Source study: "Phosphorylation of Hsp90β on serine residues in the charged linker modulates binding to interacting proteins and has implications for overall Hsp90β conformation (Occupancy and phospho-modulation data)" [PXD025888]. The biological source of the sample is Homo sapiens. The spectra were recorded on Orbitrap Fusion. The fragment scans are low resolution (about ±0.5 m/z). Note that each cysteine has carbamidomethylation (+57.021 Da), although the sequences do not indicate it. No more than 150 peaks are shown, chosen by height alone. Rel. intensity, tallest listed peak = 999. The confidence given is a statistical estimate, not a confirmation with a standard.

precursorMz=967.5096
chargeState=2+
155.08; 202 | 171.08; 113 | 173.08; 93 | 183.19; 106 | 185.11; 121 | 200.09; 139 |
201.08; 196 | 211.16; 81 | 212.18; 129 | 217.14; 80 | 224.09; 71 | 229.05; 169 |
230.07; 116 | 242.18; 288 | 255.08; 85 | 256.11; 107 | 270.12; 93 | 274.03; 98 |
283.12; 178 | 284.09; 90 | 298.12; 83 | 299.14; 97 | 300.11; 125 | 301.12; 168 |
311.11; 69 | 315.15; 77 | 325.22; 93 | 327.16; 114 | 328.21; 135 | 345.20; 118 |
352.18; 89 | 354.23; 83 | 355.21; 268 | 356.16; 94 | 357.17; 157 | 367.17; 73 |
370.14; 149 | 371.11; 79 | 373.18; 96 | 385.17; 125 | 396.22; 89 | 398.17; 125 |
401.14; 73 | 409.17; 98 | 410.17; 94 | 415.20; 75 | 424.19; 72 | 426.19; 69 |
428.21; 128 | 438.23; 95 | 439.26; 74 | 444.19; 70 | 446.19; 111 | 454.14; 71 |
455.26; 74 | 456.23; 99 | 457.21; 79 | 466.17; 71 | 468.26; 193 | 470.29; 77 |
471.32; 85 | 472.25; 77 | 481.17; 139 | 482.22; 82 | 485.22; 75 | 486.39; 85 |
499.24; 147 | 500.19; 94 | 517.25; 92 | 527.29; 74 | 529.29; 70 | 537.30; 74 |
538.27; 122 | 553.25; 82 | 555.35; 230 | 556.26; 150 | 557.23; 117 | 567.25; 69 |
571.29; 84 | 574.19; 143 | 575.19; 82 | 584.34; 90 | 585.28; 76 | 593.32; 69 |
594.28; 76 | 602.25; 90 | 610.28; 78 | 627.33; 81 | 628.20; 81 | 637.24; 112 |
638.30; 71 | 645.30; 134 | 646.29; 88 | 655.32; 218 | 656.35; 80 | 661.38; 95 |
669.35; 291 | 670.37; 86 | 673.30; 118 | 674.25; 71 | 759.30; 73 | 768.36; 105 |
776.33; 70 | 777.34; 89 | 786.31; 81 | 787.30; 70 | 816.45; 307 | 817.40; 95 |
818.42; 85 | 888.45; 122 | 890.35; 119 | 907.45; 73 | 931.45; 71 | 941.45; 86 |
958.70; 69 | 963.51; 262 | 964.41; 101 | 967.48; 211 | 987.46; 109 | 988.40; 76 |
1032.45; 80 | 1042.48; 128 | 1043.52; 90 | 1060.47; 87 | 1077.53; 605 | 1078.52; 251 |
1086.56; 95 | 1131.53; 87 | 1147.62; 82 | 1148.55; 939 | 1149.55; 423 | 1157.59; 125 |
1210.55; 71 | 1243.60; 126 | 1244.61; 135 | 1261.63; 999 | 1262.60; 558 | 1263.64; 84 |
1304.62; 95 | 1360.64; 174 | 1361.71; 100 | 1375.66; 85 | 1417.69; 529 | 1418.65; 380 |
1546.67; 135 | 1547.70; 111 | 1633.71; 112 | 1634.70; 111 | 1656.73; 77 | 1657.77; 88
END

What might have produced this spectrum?
- AGATSEGVLANFFNSLLSK[Label:13C(6)15N(2)]: 99%

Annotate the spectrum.
155.08 y1 | 200.09 b3 | 224.09 y2-18 | 242.18 y2 | 283.12 b4-18 | 301.12 b4 | 355.21 y3 | 356.16 y3 isotope | 370.14 b5-18 | 468.26 y4 | 499.24 b6-18 | 517.25 b6 | 537.30 y5-18 | 538.27 y5-17 | 555.35 y5 | 574.19 b7 | 645.30 a8 | 655.32 b8-18 | 656.35 b8-18 isotope | 669.35 y6 | 670.37 y6 isotope | 673.30 b8 | 768.36 b9-18 | 786.31 b9 | 816.45 y7 | 958.70 prec-18^2+ | 963.51 y8 | 964.41 y8 isotope | 1060.47 y9-17 | 1077.53 y9 | 1078.52 y9 isotope | 1131.53 y10-17 | 1148.55 y10 | 1149.55 y10 isotope | 1243.60 y11-18 | 1244.61 y11-17 | 1261.63 y11 | 1262.60 y11 isotope | 1360.64 y12 | 1361.71 y12 isotope | 1417.69 y13 | 1418.65 y13 isotope | 1546.67 y14 | 1547.70 y14 isotope | 1633.71 y15 | 1634.70 y15 isotope

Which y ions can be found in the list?
y1, y2, y3, y4, y5, y6, y7, y8, y9, y10, y11, y12, y13, y14 and y15.

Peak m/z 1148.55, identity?
m/z 1148.55, ion y10, the last 10 residues (ANFFNSLLSK), charge 1+.